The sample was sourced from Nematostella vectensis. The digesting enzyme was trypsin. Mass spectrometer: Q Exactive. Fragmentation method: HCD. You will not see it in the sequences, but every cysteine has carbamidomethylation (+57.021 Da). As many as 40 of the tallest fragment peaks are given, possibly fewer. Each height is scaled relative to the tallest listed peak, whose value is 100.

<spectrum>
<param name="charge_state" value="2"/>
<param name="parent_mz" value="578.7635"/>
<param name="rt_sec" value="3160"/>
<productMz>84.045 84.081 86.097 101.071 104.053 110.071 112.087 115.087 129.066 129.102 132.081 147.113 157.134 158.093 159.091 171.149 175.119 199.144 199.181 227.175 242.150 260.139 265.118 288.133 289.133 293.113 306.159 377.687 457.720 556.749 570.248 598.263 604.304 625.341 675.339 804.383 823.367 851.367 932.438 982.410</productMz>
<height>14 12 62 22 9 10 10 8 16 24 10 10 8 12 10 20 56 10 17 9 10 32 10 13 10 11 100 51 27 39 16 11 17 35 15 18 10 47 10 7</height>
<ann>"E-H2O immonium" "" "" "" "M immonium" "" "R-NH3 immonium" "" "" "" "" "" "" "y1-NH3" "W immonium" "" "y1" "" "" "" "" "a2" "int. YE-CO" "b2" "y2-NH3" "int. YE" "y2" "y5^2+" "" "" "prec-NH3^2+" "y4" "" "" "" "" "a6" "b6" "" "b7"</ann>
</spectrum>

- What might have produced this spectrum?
  TWDRYEMR - 99%

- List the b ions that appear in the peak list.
  b2, b6 and b7.

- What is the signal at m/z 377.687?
  m/z 377.687 is due to y5^2+, that is, the last 5 residues (RYEMR), charge 2+.

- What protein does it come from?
  Small ribosomal subunit protein uS10 (NEMVEDRAFT_v1g188999, A7SES9), residues 76 to 83.

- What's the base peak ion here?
  m/z 306.159, ion y2, the last 2 residues (MR), charge 1+.